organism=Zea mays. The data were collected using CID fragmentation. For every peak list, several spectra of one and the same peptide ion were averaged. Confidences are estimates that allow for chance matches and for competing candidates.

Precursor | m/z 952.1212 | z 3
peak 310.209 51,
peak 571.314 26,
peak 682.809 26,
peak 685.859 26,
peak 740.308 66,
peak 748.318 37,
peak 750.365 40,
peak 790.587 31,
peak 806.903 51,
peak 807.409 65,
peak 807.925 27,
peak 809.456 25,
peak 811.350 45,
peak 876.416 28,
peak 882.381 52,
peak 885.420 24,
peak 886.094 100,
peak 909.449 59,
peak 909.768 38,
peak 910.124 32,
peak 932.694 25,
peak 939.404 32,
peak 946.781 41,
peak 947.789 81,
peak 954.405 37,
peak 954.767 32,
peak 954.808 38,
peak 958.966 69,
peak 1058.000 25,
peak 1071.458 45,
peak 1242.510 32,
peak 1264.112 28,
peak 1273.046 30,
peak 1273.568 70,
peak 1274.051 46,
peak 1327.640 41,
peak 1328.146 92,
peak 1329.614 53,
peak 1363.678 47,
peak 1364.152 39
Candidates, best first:
* VPIPADQVHAINDELSSEGAAGDYETR	90%
Monoisotopic mass: 2853.3417 Da
Labelled peaks:
b(3)	310.209
b(11)²⁺	571.314
b(13)²⁺	685.859
y(6)	740.308
b(14)²⁺	750.365
b(15)²⁺	806.903
b(15)²⁺+i	807.409
y(7)	811.350
y(8)	882.381
b(17)-NH3²⁺	885.420
y(9)	939.404
b(21)²⁺	1058.000
y(12)	1242.510
y(24)²⁺	1273.046
y(24)²⁺+i	1273.568
y(24)²⁺+2i	1274.051
y(25)²⁺	1329.614